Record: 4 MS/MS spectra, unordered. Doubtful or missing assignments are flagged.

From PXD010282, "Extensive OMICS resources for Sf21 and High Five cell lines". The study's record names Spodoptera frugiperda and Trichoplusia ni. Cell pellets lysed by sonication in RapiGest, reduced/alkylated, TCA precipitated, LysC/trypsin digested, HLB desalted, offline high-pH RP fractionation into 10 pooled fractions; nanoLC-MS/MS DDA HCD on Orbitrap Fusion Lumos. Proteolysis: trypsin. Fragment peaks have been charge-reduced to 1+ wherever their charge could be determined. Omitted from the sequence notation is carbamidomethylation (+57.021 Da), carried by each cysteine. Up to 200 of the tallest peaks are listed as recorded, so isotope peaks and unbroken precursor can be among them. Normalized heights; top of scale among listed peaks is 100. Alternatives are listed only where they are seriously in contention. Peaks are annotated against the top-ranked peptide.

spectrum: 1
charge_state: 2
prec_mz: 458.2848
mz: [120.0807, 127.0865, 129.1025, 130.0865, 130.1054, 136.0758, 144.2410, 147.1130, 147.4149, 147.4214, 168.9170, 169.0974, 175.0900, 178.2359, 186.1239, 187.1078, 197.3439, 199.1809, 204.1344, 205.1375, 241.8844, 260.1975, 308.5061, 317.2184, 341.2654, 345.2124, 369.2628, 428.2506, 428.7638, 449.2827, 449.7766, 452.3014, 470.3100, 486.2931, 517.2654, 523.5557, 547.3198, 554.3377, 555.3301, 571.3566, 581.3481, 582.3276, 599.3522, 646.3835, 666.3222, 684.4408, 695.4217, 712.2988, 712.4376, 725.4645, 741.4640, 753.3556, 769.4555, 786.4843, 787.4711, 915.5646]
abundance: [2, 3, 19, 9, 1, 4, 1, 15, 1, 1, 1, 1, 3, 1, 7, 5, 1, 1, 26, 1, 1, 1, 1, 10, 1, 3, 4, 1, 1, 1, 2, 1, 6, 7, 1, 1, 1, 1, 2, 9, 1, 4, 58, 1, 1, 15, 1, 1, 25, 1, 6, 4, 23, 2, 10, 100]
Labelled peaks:
* 147.1130 = y1+
* 204.1344 = y2+
* 317.2184 = y3+
* 646.3835 = y6+
* 369.2628 = b3+
* 470.3100 = b4+
* 599.3522 = b5+
* 712.4376 = b6+
* 769.4555 = b7+
* 129.1025 = y1-H2O+
* 130.0865 = y1-NH3+
* 186.1239 = y2-H2O+
* 187.1078 = y2-NH3+
* 428.2506 = y4-H2O+
* 452.3014 = b4-H2O+
* 581.3481 = b5-H2O+
* 582.3276 = b5-NH3+
* 341.2654 = a3+
* 571.3566 = a5+
* 684.4408 = a6+
* 741.4640 = a7+
* 449.2827 = precursor-H2O++
* 449.7766 = precursor-NH3++
* 915.5646 = precursor+
* 130.1054 = y1-H2O+ isotope
* 205.1375 = y2+ isotope
Proposed peptides:
- RLVTELGK (fairly confident, 90%)
Molecular formula: C40H74N12O12 | Neutral mass: 914.555 Da

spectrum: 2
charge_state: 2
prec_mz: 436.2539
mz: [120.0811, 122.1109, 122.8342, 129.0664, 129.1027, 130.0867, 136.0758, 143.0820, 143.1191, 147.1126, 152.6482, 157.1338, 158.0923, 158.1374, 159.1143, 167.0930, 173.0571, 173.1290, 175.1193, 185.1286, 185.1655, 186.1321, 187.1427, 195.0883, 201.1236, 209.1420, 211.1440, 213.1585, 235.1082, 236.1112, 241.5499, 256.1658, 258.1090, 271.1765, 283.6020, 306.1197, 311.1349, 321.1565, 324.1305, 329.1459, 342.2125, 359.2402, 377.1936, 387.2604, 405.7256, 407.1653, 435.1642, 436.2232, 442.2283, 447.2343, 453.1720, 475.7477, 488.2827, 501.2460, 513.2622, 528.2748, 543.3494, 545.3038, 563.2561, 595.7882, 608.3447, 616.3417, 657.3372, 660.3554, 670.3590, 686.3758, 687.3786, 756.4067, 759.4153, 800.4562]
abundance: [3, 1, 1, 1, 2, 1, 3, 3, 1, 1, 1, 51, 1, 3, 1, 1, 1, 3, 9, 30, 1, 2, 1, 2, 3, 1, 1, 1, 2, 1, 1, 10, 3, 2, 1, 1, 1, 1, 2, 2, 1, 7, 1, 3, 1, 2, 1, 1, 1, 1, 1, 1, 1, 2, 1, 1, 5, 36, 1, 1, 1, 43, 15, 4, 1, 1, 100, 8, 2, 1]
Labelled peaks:
* 175.1193 = y1+
* 359.2402 = y3+
* 488.2827 = y4+
* 545.3038 = y5+
* 616.3417 = y6+
* 687.3786 = y7+
* 800.4562 = y8+
* 185.1286 = b2+
* 256.1658 = b3+
* 513.2622 = b6+
* 158.0923 = y1-NH3+
* 271.1765 = y2-NH3+
* 342.2125 = y3-NH3+
* 528.2748 = y5-NH3+
* 157.1338 = a2+
* 129.0664 = internal AG
* 143.0820 = internal AA
* 258.1090 = internal AGE
* 329.1459 = internal AAGE
* 158.1374 = a2+ isotope
* 186.1321 = b2+ isotope
Proposed peptides:
- ALAAGEALR (confident, 98%)
Molecular formula: C37H66N12O12 | Neutral mass: 870.493 Da

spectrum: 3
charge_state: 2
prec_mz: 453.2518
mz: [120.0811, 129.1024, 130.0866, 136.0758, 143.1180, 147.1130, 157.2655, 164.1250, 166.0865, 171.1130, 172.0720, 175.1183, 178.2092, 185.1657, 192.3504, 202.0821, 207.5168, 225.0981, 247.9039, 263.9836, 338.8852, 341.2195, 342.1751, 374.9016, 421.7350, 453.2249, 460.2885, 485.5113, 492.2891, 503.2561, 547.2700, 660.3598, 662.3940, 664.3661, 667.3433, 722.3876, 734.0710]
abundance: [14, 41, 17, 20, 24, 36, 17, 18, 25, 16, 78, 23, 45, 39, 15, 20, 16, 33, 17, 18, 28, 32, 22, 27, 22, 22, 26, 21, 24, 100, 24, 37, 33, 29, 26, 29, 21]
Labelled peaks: nothing assigned
Proposed peptides: not identified
Neutral mass: 904.489 Da

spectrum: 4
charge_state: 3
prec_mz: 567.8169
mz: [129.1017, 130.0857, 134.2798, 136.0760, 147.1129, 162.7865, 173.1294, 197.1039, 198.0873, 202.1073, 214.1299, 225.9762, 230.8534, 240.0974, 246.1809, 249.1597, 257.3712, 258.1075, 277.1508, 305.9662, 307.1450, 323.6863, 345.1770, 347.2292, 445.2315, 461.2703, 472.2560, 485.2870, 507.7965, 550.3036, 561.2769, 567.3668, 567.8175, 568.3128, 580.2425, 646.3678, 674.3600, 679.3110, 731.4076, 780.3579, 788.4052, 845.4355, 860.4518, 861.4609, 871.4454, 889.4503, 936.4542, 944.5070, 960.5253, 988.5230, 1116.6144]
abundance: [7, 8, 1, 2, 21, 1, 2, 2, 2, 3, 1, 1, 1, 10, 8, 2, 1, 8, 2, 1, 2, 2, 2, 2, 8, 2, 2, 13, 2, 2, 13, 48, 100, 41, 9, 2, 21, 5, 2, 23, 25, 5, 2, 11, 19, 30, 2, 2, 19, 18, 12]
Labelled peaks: nothing assigned
Proposed peptides: unknown
Neutral mass: 1700.429 Da